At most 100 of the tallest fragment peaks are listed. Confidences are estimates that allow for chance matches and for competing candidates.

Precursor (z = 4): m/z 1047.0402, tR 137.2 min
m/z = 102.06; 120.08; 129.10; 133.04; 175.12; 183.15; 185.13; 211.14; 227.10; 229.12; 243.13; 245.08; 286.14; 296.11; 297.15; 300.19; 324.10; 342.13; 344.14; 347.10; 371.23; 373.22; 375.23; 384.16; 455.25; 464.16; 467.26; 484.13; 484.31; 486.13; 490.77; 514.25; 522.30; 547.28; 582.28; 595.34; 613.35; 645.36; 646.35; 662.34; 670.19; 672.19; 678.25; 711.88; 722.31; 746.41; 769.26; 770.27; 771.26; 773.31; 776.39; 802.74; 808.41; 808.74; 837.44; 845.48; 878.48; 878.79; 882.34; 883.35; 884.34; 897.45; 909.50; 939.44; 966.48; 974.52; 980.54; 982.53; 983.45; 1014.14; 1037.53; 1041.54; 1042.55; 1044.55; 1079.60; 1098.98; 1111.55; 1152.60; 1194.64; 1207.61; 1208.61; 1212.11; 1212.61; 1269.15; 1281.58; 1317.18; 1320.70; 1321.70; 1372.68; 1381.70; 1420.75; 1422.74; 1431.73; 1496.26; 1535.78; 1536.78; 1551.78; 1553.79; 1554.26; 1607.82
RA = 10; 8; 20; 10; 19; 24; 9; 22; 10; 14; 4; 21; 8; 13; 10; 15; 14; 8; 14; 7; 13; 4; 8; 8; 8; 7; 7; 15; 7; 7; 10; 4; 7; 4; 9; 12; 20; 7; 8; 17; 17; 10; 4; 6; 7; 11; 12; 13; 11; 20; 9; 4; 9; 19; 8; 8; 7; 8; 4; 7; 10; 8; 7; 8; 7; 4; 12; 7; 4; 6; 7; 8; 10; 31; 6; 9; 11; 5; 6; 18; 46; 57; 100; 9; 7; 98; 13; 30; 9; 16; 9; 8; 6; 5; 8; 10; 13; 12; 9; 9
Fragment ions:
175.12: y(1)+ +R
645.36: y(5)+
746.41: y(6)+ +T
845.48: y(7)+ +V
974.52: y(8)+ +E
878.48: y(15)++
1041.54: y(17)++ +YY
1212.11: y(20)++ +PED
808.41: y(20)+++
1317.18: y(22)++ +PL
1381.70: y(23)++ +E
243.13: b(2)+ +EI
371.23: b(3)+ +K
484.31: b(4)+ +I
613.35: b(5)+ +E
909.50: b(8)+ +PAQ
455.25: b(8)++
980.54: b(9)+ +A
490.77: b(9)++
1079.60: b(10)+ +V
1194.64: b(11)+ +D
662.34: b(12)++ +E
1422.74: b(13)+ +V
711.88: b(13)++
1551.78: b(14)+ +E
776.39: b(14)++
1372.68: y(23)-H2O++
595.34: b(5)-H2O+
102.06: a(1)+
286.14: int(AVD)
297.15: int(PAQ)
342.13: int(PED)
344.14: int(VDE)
467.26: int(PAQAV)
582.28: int(PAQAVD)
808.74: y(20)+++ iso1
1212.61: y(20)++ iso1
Rank 1: EIKIEPAQAVDEVEPLPEDYYTRPVNLTEVTTLQQR at M+1
Conf.: probable, 90%
Chemical formula: C185H295N47O63
Matched intensity: 46%
Backbone bonds with an ion: 19 of 35
Source protein: Dynactin subunit 4 (DCTN4, Q9UJW0)
Location: 213-248
Species: Homo sapiens

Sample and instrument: The sample was prepared from Homo sapiens. Protease used: trypsin. The fragmentation method was HCD.